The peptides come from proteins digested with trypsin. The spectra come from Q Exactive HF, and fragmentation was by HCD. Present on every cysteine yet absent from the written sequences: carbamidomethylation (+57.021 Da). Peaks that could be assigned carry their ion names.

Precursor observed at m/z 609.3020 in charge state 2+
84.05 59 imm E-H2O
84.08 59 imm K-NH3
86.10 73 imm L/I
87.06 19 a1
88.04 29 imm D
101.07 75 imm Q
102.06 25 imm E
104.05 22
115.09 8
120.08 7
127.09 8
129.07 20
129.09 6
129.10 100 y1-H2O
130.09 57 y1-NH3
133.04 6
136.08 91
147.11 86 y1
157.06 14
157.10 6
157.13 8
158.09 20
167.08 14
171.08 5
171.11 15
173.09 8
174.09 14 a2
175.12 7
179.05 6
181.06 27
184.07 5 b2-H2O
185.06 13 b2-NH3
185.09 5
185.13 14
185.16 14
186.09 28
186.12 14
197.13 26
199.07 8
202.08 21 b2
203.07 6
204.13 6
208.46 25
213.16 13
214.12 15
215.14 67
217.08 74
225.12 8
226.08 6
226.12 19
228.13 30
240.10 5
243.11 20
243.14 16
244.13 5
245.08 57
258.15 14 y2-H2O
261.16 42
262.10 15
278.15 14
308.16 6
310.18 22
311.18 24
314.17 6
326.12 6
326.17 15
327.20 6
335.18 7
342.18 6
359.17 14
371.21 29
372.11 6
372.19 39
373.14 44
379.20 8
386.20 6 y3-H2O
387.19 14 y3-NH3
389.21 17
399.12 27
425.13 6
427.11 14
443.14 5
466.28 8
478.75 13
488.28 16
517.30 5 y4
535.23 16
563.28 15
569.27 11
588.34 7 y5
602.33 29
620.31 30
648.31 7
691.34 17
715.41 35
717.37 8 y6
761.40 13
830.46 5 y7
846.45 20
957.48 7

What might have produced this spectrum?
NSDALEALQEK
Confidence: near certain

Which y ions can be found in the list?
y1, y4, y5, y6 and y7.

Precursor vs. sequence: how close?
m/z calculated: 609.3040. Resulting error: -3.4 ppm.

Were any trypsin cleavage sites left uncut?
None were missed.